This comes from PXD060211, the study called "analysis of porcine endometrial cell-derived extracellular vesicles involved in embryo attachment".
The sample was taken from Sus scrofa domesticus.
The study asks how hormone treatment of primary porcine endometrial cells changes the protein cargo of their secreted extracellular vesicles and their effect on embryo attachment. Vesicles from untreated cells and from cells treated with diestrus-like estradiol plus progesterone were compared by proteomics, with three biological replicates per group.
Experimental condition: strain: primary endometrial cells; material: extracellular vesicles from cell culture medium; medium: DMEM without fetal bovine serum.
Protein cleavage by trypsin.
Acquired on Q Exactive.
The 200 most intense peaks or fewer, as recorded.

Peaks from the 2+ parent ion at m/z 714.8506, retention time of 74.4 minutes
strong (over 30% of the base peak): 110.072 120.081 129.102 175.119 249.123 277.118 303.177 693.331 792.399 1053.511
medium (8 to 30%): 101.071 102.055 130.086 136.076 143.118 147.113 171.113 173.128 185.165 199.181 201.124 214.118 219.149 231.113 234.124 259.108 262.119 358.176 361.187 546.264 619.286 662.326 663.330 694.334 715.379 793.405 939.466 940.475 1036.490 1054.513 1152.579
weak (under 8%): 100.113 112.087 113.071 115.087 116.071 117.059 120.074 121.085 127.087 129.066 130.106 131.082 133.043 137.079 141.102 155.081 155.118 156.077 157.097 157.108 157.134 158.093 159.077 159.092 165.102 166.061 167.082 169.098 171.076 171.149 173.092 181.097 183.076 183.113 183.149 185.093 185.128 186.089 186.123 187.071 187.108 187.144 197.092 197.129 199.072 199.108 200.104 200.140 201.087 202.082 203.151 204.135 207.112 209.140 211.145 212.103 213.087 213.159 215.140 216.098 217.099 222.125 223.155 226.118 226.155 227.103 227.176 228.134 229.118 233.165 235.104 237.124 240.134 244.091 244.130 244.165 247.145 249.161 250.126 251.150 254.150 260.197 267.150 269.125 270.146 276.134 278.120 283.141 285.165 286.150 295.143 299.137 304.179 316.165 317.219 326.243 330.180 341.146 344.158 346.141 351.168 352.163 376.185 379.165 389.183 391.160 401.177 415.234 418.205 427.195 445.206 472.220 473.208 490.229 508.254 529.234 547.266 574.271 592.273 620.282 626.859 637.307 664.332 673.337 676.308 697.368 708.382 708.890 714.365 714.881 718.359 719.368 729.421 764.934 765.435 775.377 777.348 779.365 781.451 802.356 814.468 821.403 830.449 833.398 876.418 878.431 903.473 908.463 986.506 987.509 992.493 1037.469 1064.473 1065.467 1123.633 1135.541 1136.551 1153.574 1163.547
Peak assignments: 175.119 [y1 +R] | 303.177 [y2 +Q] | 418.205 [y3 +D] | 546.264 [y4 +Q] | 693.331 [y5 +F] | 792.399 [y6 +V] | 939.466 [y7 +F] | 1053.511 [y8 +N] | 1152.579 [y9 +V] | 277.118 [b2 +EF] | 376.185 [b3 +V] | 490.229 [b4 +N] | 157.108 [y1-H2O] | 158.093 [y1-NH3] | 285.165 [y2-H2O] | 286.150 [y2-NH3] | 401.177 [y3-NH3] | 529.234 [y4-NH3] | 676.308 [y5-NH3] | 775.377 [y6-NH3] | 1036.490 [y8-NH3] | 259.108 [b2-H2O] | 358.176 [b3-H2O] | 472.220 [b4-H2O] | 473.208 [b4-NH3] | 619.286 [b5-H2O] | 718.359 [b6-H2O] | 102.055 [a1] | 249.123 [a2] | 186.123 [internal VN-CO] | 214.118 [internal VN] | 216.098 [internal QD-CO] | 219.149 [internal FV-CO] | 234.124 [internal NF-CO] | 244.091 [internal QD] | 247.145 [internal FV] | 262.119 [internal NF] | 276.134 [internal FQ] | 361.187 [internal FVN] | 391.160 [internal FQD] | 508.254 [internal FVNF] | 101.071 [imm(Q)] | 112.087 [imm(R-NH3)] | 120.081 [imm(F)] | 121.085 [imm(F) isotope] | 250.126 [a2 isotope] | 278.120 [b2 isotope] | 304.179 [y2 isotope] | 547.266 [y4 isotope] | 694.334 [y5 isotope] | 719.368 [b6-H2O isotope] | 793.405 [y6 isotope] | 940.475 [y7 isotope] | 1054.513 [y8 isotope] | 1153.574 [y9 isotope]
Match: EFVNFVFQDQR
Posterior probability: 99%
Other candidates: none close
Monoisotopic mass: 1427.6834 Da; Intensity explained: 55%; Cleavages seen: 9 of 10; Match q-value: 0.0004; Measured neutral mass: 1427.687 Da